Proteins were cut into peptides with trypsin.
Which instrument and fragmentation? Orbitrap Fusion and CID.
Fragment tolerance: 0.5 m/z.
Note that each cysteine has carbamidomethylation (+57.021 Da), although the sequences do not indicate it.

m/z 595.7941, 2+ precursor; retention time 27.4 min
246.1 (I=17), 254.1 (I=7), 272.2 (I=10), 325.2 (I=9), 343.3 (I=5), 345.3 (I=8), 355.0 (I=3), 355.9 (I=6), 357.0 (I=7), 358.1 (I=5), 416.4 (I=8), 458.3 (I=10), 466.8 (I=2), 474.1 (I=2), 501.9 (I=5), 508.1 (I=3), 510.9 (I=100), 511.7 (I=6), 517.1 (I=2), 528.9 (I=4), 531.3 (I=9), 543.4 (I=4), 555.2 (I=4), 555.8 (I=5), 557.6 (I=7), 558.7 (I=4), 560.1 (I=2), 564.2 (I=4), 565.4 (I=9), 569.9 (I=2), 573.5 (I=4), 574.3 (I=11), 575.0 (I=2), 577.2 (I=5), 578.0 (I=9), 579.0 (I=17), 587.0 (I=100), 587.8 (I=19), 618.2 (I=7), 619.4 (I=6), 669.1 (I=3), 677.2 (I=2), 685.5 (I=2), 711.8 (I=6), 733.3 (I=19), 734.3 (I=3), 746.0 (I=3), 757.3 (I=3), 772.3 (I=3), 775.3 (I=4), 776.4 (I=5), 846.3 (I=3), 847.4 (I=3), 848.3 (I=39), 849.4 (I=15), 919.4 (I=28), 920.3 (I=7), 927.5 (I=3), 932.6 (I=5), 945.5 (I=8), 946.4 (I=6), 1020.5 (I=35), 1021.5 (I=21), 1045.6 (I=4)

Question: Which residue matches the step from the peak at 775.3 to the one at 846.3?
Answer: Gap of 71.0 observed, consistent with residue mass 71.0 for alanine (A).

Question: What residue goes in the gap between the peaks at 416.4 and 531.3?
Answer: The gap amounts to 114.9; the matching residue is aspartate (D) at residue mass 115.0.

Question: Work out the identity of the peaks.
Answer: 246.1 y2 +AR, 345.3 y3 +V, 416.4 y4 +A, 531.3 y5 +D, 733.3 y7 +DS, 848.3 y8 +D, 919.4 y9 +A, 1020.5 y10 +T, 510.9 y10++, 272.2 b3 +AVT, 343.3 b4 +A, 458.3 b5 +D, 775.3 b8 +DSD, 846.3 b9 +A, 945.5 b10 +V, 254.1 b3-H2O, 325.2 b4-H2O, 757.3 b8-H2O, 927.5 b10-H2O, 587.0 prec-H2O++, 734.3 y7 isotope, 849.4 y8 isotope, 920.3 y9 isotope, 946.4 b10 isotope, 1021.5 y10 isotope

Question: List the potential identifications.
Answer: AVTADDSDAVAR (very strong)

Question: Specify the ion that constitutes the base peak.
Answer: m/z 587.0 is identified as prec-H2O++, representing the whole peptide after loss of water.

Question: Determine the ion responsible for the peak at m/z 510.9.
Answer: Ion: y10++. m/z: 510.9. Corresponds to the last 10 residues (TADDSDAVAR), charge 2+.

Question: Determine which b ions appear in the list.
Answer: b3, b4, b5, b8, b9 and b10.

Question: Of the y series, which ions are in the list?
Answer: y2, y3, y4, y5, y7, y8, y9 and y10.